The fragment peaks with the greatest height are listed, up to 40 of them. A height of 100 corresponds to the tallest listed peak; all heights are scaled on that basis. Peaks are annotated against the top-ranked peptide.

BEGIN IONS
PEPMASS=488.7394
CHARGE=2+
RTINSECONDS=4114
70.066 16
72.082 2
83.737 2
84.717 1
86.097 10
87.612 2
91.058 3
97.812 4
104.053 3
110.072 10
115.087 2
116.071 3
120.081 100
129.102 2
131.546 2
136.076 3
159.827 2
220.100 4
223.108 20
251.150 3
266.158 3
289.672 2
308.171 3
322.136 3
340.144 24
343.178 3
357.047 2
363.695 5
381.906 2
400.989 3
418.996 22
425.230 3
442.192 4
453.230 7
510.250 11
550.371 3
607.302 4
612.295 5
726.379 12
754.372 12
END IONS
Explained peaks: [(120.081, "imm(F)"), (340.144, "b3"), (223.108, "y2"), (70.066, "imm(P)"), (754.372, "b7"), (726.379, "a7"), (510.250, "b5"), (86.097, "imm(L/I)"), (110.072, "imm(H)"), (453.230, "b4"), (607.302, "b6"), (322.136, "b3-H2O"), (425.230, "a4"), (251.150, "internal HL"), (104.053, "imm(M)"), (308.171, "internal HLG")]
ID: MAHLGPFFG (confidence 0.98)
Modifications: none
Error: +0.6 ppm
Bond coverage: 5 of 8
Species: Homo sapiens
Observed mass: 975.464 Da

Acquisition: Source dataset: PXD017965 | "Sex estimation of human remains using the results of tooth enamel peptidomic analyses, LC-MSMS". Origin (species): Homo sapiens. Recorded for this sample: material: tooth enamel (archaeological remains). These are peptides measured without any protease digest. The peptides were measured on Q Exactive.